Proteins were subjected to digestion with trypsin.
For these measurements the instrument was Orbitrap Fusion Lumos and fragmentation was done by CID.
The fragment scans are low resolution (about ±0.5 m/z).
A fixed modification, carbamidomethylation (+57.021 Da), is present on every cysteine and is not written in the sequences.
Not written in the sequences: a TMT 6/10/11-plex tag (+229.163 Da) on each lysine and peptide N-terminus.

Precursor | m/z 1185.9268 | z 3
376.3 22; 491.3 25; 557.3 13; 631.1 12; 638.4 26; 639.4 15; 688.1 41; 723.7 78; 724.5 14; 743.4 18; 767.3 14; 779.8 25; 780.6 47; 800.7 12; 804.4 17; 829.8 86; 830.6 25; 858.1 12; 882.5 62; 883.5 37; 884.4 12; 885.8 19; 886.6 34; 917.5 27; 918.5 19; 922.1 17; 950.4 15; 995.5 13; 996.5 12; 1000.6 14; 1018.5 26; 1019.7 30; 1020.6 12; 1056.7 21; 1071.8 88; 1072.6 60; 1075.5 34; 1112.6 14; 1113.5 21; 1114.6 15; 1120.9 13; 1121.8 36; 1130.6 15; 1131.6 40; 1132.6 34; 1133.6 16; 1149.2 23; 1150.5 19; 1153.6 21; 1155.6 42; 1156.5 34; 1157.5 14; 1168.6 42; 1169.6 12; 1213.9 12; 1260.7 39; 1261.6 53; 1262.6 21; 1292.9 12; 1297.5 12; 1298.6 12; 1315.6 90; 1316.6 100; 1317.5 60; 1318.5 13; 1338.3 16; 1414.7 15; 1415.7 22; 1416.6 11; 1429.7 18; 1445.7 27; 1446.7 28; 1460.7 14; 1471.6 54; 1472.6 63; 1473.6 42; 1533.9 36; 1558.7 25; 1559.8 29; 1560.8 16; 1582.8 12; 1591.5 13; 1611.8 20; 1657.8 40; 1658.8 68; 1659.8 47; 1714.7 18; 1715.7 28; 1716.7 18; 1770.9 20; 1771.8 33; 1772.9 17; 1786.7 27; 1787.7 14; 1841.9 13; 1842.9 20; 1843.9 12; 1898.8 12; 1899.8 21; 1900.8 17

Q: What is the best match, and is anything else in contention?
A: DSVSGELTLEGGALVLADQGVCCIDEFDK
ID confidence: 99%

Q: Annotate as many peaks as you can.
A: {"376.3": "y1", "491.3": "y2", "638.4": "y3", "767.3": "y4", "779.8": "b14^2", "804.4": "b6", "829.8": "b15^2", "882.5": "y5", "883.5": "y5 iso1", "917.5": "b7", "918.5": "b7 iso1", "995.5": "y6", "1000.6": "b8-H2O", "1018.5": "b8", "1071.8": "b20^2", "1131.6": "b9", "1132.6": "b9 iso1", "1155.6": "y7", "1156.5": "y7 iso1", "1260.7": "b10", "1297.5": "y8-H2O", "1315.6": "y8", "1414.7": "y9", "1445.7": "b13", "1446.7": "b13 iso1", "1471.6": "y10", "1558.7": "b14", "1559.8": "b14 iso1", "1657.8": "b15", "1714.7": "y12", "1770.9": "b16", "1841.9": "b17", "1898.8": "y14"}

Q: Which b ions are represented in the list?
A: b6, b7, b8, b9, b10, b13, b14, b15, b16, b17 and b20.

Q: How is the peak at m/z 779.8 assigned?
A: Assignment for m/z 779.8: b14^2, i.e. the first 14 residues (DSVSGELTLEGGAL), charge 2+.